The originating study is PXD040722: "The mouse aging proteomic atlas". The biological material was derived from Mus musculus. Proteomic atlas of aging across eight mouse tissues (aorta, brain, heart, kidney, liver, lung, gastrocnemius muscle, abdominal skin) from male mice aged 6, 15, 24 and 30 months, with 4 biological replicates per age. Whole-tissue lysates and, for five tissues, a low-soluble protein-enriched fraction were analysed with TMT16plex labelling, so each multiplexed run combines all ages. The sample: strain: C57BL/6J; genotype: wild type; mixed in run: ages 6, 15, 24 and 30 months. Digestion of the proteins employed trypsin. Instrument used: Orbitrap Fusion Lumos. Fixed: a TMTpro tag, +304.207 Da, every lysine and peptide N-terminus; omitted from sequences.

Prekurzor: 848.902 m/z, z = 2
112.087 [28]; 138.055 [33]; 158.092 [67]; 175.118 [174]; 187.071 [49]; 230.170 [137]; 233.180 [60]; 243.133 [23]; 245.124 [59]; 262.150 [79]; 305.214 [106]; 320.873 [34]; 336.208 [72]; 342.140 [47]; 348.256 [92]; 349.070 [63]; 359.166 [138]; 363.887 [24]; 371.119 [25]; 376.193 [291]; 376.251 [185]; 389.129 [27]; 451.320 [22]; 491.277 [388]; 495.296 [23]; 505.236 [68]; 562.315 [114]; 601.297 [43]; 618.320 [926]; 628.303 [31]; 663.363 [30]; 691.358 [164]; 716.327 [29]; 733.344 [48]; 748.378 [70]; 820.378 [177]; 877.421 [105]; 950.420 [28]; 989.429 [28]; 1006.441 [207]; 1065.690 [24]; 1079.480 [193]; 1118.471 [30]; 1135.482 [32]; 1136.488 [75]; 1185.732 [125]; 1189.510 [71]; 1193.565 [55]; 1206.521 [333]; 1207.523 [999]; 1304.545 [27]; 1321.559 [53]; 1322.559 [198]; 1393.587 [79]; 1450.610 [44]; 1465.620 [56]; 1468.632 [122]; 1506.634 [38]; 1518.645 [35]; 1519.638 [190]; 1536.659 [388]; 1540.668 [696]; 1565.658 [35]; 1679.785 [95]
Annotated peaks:
175.118	y1 +R
262.150	y2 +S
376.193	y3 +N
505.236	y4 +E
618.320	y5 +L
733.344	y6 +D
820.378	y7 +S
1006.441	y9 +GE
1135.482	y10 +E
1206.521	y11 +A
1321.559	y12 +D
376.251	b1 +A
491.277	b2 +D
562.315	b3 +A
691.358	b4 +E
748.378	b5 +G
877.421	b6 +E
1079.480	b8 +SD
158.092	y1-NH3
245.124	y2-NH3
359.166	y3-NH3
601.297	y5-NH3
348.256	a1
663.363	a4
187.071	internal DA
243.133	internal LE
389.129	internal GESD
112.087	imm(R-NH3)
305.214	cleaved tag
Peptide candidates:
  ADAEGESDLENSR (almost certain, 99%)
Monoisotopic mass: 1695.7872 Da
From protein: Talin-1 (Tln1, P26039)
Position in protein: 842-854
Species: Mus musculus
Order taken from the database: none